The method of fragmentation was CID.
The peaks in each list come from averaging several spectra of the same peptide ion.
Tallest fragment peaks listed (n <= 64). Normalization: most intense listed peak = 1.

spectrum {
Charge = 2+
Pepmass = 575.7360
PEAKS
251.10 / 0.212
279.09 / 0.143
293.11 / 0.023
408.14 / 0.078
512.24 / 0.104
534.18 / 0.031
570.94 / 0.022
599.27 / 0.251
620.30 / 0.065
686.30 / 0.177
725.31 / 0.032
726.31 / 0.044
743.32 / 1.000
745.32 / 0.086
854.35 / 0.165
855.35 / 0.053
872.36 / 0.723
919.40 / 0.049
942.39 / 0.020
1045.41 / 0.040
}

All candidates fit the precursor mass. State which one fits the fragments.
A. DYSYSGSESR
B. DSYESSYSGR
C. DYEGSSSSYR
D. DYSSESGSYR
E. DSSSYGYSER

DYEGSSSSYR, candidate C. Match counts for b and y ions: 2 for A, 0 for B, 7 for C, 2 for D and 0 for E.

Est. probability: 0.99
Fragment assignments: 251.10 -> a2+, 279.09 -> b2+, 293.11 -> internal-YE, 408.14 -> b3+, 512.24 -> y4+, 599.27 -> y5+, 686.30 -> y6+, 725.31 -> y7-H2O+, 743.32 -> y7+, 854.35 -> y8-H2O+, 855.35 -> y8-H2O+ isotope, 872.36 -> y8+